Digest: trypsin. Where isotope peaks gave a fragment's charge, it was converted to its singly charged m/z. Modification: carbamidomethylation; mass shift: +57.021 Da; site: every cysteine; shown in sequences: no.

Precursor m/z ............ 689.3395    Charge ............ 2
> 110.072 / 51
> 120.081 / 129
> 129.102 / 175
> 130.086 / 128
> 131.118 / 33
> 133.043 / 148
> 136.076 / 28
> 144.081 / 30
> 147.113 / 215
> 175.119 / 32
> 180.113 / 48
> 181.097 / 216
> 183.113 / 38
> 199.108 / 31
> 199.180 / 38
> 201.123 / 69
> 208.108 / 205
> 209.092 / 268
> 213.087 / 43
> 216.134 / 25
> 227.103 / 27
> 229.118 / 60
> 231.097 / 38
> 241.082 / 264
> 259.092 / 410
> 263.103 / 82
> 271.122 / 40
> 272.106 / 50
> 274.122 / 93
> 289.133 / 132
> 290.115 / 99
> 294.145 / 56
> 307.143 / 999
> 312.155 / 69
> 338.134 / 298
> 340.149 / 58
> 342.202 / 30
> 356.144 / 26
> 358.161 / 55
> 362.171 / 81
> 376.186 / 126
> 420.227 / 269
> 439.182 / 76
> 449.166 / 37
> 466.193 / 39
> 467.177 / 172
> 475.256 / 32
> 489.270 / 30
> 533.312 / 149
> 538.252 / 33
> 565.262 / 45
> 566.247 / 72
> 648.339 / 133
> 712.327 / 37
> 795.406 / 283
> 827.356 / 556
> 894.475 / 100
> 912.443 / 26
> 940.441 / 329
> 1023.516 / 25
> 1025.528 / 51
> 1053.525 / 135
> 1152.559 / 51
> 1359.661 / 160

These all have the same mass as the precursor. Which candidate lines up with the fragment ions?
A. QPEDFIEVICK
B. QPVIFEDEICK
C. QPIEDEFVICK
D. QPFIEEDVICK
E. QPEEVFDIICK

Answer: E (QPEEVFDIICK). Matched ions (b and y): 6 for A, 4 for B, 6 for C, 4 for D and 9 for E.

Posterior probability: 99%
Annotation: 120.08 Imm-F, 129.10 y1-H2O, 130.09 y1-NH3, 133.04 Imm-C(cam), 147.11 y1, 199.11 int PE-CO, 201.12 int EV-CO, 208.11 b2-H2O, 209.09 b2-NH3, 227.10 int PE, 229.12 int EV, 231.10 int EE-CO, 241.08 int EE-H2O, 259.09 int EE, 263.10 int FD, 274.12 int IC, 289.13 y2-H2O, 290.12 y2-NH3, 307.14 y2, 338.13 b3-NH3, 340.15 int EEV-H2O, 342.20 int DII, 356.14 int PEE, 358.16 int EEV, 362.17 int VFD, 376.19 int EVF, 420.23 y3, 466.19 b4-H2O, 467.18 b4-NH3, 475.26 int VFDI, 489.27 int FDII, 533.31 y4, 565.26 b5-H2O, 566.25 b5-NH3, 648.34 y5, 712.33 b6-H2O, 795.41 y6, 827.36 b7-H2O, 894.48 y7, 940.44 b8-H2O, 1023.52 y8, 1053.53 b9-H2O, 1152.56 y9